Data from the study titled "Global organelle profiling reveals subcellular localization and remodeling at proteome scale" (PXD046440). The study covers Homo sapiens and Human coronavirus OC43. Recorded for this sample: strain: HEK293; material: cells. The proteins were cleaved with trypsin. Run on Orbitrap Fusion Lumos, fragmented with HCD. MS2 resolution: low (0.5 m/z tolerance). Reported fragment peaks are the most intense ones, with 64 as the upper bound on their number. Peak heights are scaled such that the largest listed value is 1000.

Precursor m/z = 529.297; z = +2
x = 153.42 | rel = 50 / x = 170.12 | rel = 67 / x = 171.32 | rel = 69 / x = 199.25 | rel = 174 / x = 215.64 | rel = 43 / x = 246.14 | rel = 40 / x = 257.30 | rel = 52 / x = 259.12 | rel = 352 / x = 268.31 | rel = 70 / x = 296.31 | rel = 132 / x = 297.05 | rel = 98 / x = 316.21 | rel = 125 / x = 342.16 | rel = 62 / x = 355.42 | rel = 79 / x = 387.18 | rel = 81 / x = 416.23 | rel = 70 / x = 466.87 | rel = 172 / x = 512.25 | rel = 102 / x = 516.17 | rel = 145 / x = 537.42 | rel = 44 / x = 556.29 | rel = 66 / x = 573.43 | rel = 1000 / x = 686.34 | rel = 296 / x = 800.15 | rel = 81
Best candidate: EELIGELVR
Chance of being right: 0.99
Also possible: none in contention
Modifications: none
Molecular formula: C46H80N12O16
Monoisotopic mass: 1056.5815 Da
Protein match: Kinesin-like protein KIF7 (KIF7, Q2M1P5)
Position in protein: 721-729
Species: Homo sapiens
Measured neutral mass: 1056.579 Da
Peak assignments: 573.43 y5 | 259.12 b2 | 686.34 y6 | 516.17 y4 | 387.18 y3 | 556.29 y5-17